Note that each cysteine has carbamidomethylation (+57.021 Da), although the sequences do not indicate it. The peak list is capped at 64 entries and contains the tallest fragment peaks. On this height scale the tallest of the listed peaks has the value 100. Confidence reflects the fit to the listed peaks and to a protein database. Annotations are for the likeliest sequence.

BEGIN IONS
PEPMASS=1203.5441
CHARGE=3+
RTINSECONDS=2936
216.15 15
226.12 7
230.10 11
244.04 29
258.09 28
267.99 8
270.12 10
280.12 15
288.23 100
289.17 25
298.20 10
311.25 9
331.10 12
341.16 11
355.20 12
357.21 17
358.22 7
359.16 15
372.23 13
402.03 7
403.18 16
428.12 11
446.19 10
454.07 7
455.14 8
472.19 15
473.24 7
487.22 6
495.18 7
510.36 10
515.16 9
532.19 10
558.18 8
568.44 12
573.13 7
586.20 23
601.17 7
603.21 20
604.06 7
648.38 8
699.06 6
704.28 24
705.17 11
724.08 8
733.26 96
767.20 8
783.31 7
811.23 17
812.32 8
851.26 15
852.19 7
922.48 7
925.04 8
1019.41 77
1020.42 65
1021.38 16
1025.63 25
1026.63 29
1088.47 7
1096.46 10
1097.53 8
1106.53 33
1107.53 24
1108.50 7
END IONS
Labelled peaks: 288.23 (y(2)) | 403.18 (y(3)) | 532.19 (y(4)) | 603.21 (y(5)) | 704.28 (y(6)) | 851.26 (y(7)) | 922.48 (y(8)) | 1019.41 (y(9)) | 510.36 (y(9)++) | 1106.53 (y(10)) | 733.26 (y(13)++) | 1025.63 (y(19)++) | 244.04 (b(2)) | 357.21 (b(3)) | 472.19 (b(4)) | 1096.46 (b(9)) | 270.12 (y(2)-H2O) | 515.16 (y(4)-NH3) | 586.20 (y(5)-NH3) | 1088.47 (y(10)-H2O) | 226.12 (b(2)-H2O) | 454.07 (b(4)-H2O) | 455.14 (b(4)-NH3) | 604.06 (y(5) isotope) | 705.17 (y(6) isotope) | 852.19 (y(7) isotope) | 1097.53 (b(9) isotope) | 1107.53 (y(10) isotope)
Call: NELDYNPLHDQGYPSIGCAPCTSPAFTAEDLR (secure, 99%)
Modifications: only the fixed ones
Calculated monoisotopic mass: 3607.5984 Da
Mass error: +3.3 ppm
Bond coverage: 15 of 31
Protein match: Adenosine 5'-phosphosulfate reductase 1 (cysH, P94498)
Organism: Bacillus subtilis

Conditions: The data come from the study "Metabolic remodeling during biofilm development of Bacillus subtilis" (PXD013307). Source organism: Bacillus subtilis subsp. subtilis NCIB 3610 = ATCC 6051 = DSM 10. Conditions of this sample: strain: NCIB 3610; material: pellicle biofilm cells; time: 28 h. Protease for the digest: trypsin. Fragmentation: HCD. Fragment m/z values are accurate only to about 0.5.